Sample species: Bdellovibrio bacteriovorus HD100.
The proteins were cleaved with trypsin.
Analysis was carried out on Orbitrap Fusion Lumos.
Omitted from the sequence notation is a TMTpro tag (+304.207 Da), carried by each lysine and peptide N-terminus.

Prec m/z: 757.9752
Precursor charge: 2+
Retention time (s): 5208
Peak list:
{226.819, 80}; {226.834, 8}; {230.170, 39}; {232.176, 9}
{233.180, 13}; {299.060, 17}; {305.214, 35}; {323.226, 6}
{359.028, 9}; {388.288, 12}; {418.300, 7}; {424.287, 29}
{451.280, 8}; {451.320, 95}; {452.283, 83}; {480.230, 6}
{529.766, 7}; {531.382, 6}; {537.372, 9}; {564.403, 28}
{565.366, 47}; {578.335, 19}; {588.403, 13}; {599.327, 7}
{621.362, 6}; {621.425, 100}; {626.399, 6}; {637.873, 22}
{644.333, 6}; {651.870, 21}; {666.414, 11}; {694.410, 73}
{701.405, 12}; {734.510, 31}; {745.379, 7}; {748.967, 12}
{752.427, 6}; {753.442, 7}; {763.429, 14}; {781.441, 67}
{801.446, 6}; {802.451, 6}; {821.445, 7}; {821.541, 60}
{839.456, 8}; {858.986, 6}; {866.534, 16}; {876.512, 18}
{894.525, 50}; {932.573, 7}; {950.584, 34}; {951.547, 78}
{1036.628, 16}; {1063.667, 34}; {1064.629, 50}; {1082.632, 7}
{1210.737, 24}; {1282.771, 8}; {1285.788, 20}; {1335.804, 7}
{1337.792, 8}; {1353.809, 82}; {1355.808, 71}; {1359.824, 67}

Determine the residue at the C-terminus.
Residue: lysine (K).

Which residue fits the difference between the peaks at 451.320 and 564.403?
The gap equals 113.083 and corresponds to leucine or isoleucine (L/I), which has a residue mass of 113.084.

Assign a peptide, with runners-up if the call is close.
- FLESLGIK	99%

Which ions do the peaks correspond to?
- intact tag, 305.214
- a1, 424.287
- y1, 451.320
- b1, 452.283
- a2, 537.372
- y2, 564.403
- b2, 565.366
- y3, 621.425
- a3, 666.414
- b3, 694.410
- y4, 734.510
- precursor-H2O 2+, 748.967
- a4, 753.442
- b4-H2O, 763.429
- b4, 781.441
- y5, 821.541
- a5, 866.534
- b5-H2O, 876.512
- b5, 894.525
- y6-H2O, 932.573
- y6, 950.584
- b6, 951.547
- y7, 1063.667
- b7, 1064.629

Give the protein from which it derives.
Alanine racemase (alr, Q6MIN0), residues 52 to 59.

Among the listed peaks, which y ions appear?
y1, y2, y3, y4, y5, y6 and y7.

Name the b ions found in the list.
b1, b2, b3, b4, b5, b6 and b7.

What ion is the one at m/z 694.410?
m/z 694.410 is b3: the first 3 residues (FLE), charge 1+.